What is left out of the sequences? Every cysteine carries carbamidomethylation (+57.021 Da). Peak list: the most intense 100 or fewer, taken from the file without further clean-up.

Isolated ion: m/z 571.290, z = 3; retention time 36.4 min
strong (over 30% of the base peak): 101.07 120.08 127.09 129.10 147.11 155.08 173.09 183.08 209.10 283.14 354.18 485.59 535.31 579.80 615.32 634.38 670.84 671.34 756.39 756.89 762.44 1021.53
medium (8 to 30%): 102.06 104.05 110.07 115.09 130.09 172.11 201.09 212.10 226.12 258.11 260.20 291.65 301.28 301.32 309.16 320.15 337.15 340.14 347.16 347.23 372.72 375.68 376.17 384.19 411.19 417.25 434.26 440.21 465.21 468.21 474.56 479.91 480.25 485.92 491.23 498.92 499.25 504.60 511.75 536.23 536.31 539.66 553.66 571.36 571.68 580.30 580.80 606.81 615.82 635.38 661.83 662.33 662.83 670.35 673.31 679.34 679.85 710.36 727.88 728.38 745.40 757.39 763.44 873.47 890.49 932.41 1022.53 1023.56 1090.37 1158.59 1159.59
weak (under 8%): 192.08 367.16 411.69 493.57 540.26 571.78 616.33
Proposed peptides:
* EAGPQAHMQQVTSSLK (0.99)
Modifications: none | Elemental formula: C71H118N22O25S | Matched intensity: 75% | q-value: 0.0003 | Neutral mass: 1710.848 Da
Interpreted peaks:
147.11 y1
260.20 y2
347.23 y3
434.26 y4
535.31 y5
634.38 y6
762.44 y7
890.49 y8
1021.53 y9
1158.59 y10
579.80 y10 2+
615.32 y11 2+
679.34 y12 2+
727.88 y13 2+
485.59 y13 3+
756.39 y14 2+
504.60 y14 3+
201.09 b2
258.11 b3
129.10 y1-H2O
130.09 y1-NH3
745.40 y7-NH3
372.72 y7-H2O 2+
873.47 y8-NH3
606.81 y11-NH3 2+
670.35 y12-H2O 2+
670.84 y12-NH3 2+
183.08 b2-H2O
337.15 b4-H2O
465.21 b5-H2O
673.31 b7-H2O
932.41 b9-H2O
102.06 a1
173.09 a2
127.09 internal-GP-CO
155.08 internal-GP
209.10 internal-AH
226.12 internal-PQ
283.14 internal-GPQ
340.14 internal-AHM
354.18 internal-AGPQ
101.07 imm Q
104.05 imm M
110.07 imm H
485.92 y13 3+ iso1
536.31 y5 iso1
580.30 y10 2+ iso1
580.80 y10 2+ iso2
615.82 y11 2+ iso1
616.33 y11 2+ iso2
635.38 y6 iso1
671.34 y12-NH3 2+ iso1
679.85 y12 2+ iso1
728.38 y13 2+ iso1
756.89 y14 2+ iso1
757.39 y14 2+ iso2
763.44 y7 iso1
1022.53 y9 iso1
1159.59 y10 iso1

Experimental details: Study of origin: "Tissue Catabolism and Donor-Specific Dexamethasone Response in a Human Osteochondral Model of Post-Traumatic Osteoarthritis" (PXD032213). The sample was sourced from Homo sapiens. Conditions of this sample: material: articular cartilage; clinical group: normal (Collins grade 0-1); treatment: no treatment; time: 21 days culture; medium: low-glucose phenol red-free DMEM. Digestion protease: trypsin. Instrument and fragmentation method: Q Exactive HF-X, HCD.